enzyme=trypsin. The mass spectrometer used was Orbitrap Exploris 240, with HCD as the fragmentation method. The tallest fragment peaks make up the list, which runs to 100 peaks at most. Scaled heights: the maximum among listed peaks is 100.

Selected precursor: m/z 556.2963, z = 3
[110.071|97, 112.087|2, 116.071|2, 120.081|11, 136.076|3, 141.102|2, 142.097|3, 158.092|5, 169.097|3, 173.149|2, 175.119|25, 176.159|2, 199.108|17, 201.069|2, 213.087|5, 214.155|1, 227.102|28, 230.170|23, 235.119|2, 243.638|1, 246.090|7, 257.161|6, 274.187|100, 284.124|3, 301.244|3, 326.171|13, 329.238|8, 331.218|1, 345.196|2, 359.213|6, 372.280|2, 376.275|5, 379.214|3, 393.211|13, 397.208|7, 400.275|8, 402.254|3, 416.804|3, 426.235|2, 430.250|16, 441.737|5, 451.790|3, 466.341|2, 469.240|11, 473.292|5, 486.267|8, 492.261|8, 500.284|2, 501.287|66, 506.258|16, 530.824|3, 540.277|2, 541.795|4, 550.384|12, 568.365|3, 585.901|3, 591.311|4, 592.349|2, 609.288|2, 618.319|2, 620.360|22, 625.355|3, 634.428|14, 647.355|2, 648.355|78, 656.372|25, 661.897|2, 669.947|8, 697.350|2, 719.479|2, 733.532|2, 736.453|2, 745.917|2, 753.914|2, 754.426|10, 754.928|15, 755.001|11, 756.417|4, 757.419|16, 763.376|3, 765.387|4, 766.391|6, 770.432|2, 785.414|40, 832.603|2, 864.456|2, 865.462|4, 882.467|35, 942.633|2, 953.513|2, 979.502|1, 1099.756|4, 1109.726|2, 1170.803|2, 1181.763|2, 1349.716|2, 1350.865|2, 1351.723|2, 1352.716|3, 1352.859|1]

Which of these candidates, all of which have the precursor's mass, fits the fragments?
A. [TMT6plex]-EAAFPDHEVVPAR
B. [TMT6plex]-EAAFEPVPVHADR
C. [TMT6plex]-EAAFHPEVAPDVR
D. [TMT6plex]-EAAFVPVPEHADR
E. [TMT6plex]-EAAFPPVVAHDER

[TMT6plex]-EAAFHPEVAPDVR (C). How many b and y ions does each candidate match? 5 for A, 5 for B, 16 for C, 5 for D and 5 for E.

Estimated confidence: 99%
Peak identities: Imm-H = 110.071, Imm-R-NH3 = 112.087, Imm-F = 120.081, int. AP-CO = 141.102, y1-NH3 = 158.092, int. AP = 169.097, y1 = 175.119, int. PE-CO = 199.108, int. PD = 213.087, int. PE = 227.102, whole tag = 230.170, int. HP = 235.119, y4 2+ = 243.638, y2-NH3 = 257.161, y2 = 274.187, int. APD = 284.124, int. PEV = 326.171, a1 = 331.218, b1 = 359.213, b5 2+ = 393.211, int. PEVA = 397.208, a2 = 402.254, b2 = 430.250, b6 2+ = 441.737, y4-NH3 = 469.240, a3 = 473.292, y4 = 486.267, b3 = 501.287, b7 2+ = 506.258, y5-NH3 = 540.277, b9 2+ = 591.311, int. PEVAPD = 609.288, a4 = 620.360, b4 = 648.355, y6 = 656.372, b11 2+ = 697.350, a5 = 757.419, b5 = 785.414, b6-H2O = 864.456, b6 = 882.467